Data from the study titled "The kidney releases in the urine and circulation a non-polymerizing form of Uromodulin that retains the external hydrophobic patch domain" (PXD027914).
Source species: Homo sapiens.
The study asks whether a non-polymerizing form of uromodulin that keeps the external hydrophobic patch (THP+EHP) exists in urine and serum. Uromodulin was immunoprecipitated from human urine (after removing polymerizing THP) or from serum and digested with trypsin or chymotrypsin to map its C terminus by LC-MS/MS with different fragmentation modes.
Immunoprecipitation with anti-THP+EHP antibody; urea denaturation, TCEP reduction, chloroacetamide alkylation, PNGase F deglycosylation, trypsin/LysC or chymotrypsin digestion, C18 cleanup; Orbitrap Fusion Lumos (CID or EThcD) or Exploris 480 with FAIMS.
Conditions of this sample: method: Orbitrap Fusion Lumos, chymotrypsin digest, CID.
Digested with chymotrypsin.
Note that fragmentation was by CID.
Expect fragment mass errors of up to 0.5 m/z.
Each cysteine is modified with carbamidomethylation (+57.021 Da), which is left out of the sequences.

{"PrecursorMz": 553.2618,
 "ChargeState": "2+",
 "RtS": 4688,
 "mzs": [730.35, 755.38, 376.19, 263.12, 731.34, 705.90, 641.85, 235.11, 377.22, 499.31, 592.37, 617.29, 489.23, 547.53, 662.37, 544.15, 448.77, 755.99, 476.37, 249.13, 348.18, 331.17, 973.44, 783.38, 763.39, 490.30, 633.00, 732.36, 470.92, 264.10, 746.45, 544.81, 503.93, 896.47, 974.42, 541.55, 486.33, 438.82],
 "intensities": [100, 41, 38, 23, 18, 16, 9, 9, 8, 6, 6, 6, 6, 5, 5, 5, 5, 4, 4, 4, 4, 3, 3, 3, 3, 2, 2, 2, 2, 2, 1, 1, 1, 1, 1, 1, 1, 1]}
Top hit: DFIPGSDQLN (0.99)
Modifications: none
Chemical formula: C48H72N12O18
Calculated mass: 1104.5088 Da
Error: +0.3 ppm
From protein: Collagen alpha-1(VI) chain (COL6A1, P12109)
Taxon: Homo sapiens
Observed mass: 1104.509 Da
Peak labels: a2 at 235.11 | b2 at 263.12 | a3 at 348.18 | b3 at 376.19 | b3 isotope at 377.22 | y4 at 489.23 | y4 isotope at 490.30 | b6 at 617.29 | y7 at 730.35 | y7 isotope at 731.34